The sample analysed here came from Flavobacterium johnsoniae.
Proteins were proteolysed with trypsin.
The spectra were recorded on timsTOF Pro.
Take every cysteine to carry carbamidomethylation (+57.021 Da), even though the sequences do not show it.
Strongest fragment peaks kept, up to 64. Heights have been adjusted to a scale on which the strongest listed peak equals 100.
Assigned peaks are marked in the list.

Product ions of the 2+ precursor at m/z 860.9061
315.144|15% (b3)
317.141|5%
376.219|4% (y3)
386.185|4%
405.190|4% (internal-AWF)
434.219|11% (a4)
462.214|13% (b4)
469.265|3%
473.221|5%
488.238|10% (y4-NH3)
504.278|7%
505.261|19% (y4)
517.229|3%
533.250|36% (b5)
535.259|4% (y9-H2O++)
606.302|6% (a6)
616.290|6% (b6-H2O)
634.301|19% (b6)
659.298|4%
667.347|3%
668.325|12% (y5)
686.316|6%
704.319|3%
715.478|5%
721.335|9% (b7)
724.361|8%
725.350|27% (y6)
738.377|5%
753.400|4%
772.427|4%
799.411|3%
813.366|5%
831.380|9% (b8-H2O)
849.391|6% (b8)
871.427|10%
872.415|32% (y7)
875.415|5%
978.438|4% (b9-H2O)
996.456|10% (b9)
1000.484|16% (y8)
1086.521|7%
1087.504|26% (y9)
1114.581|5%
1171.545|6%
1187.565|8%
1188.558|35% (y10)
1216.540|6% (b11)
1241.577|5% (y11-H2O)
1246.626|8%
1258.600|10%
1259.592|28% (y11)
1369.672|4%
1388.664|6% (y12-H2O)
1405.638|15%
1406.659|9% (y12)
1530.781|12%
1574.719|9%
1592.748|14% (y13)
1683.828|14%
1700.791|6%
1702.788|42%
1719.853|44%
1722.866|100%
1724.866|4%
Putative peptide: GAWFATSQFGYQ[Deamidated]QTK (confidence 70%); alternatively GAWFATSQFGYQQ[Deamidated]TK (confidence 30%)
Precursor neutral mass: 1719.798 Da